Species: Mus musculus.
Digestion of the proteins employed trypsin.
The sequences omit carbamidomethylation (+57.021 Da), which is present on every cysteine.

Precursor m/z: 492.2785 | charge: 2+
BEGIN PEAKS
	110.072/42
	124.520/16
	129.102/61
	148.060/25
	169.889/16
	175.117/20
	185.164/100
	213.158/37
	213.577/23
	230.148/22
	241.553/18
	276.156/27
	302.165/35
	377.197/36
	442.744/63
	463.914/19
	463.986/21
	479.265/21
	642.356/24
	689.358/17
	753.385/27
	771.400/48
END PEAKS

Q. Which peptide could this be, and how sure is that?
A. VLEHTKKE
P(correct): 0.99
Also possible: n/a

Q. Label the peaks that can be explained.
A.
immonium H: 110.072
y1: 148.060
a2: 185.164
b2: 213.158
TK internal: 230.148
y2: 276.156
y6-H2O++: 377.197
y7++: 442.744
b4: 479.265
y5: 642.356
y6-H2O: 753.385
y6: 771.400

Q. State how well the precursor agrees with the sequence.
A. m/z calculated: 492.2796. Resulting error: -2.3 ppm.

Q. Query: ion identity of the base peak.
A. The identity of the m/z 185.164 peak is a2: the first 2 residues (VL), charge 1+, minus CO.

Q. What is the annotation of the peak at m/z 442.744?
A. It is y7++ at m/z 442.744: the last 7 residues (LEHTKKE), charge 2+.